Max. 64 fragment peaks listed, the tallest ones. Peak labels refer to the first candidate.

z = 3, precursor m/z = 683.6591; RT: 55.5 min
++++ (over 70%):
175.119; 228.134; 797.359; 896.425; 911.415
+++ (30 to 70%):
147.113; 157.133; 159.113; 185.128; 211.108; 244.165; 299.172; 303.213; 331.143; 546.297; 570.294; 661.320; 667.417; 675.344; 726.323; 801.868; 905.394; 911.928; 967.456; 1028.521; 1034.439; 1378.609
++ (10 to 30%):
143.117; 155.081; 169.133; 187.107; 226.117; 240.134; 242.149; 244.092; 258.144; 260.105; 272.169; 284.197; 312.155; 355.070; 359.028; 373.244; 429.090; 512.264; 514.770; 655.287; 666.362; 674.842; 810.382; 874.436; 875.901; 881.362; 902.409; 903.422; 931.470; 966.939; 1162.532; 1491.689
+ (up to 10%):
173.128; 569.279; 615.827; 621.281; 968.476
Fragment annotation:
175.12	y1
211.11	b2-NH3
228.13	b2
299.17	b3
303.21	y2
331.14	QAM internal
546.30	y4
661.32	y5
801.87	y13-NH3++
810.38	y13++
875.90	y14++
902.41	y15-H2O++
905.39	y7
911.42	y15++
966.94	y16-NH3++
1034.44	y8
1162.53	y9
1378.61	y11
1491.69	y12
Rank 1: VQAMQISEKEEDDNEKR (prob. 0.99)
Molecular formula: C82H137N25O34S
Theoretical neutral mass: 2047.9480 Da
Error: +3.6 ppm
Bond coverage: 12 of 16
Protein match: Protein CDV3 homolog isoform b (CDV3, F7HMA2)
Protein positions: 100-116
Species: Macaca mulatta
Observed mass: 2047.955 Da
Order not shown by the fragments: V1-Q2, S7-E8, E11-D12, N14-E15

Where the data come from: Organisms in this study: Macaca mulatta and Rattus norvegicus. Sample details: material: dorsolateral prefrontal cortex; time: 25.3 years of age; age group: aged; extract: heat-stable fraction, total lysate (unenriched). Peptides were produced with trypsin as the protease. Recorded on Q Exactive.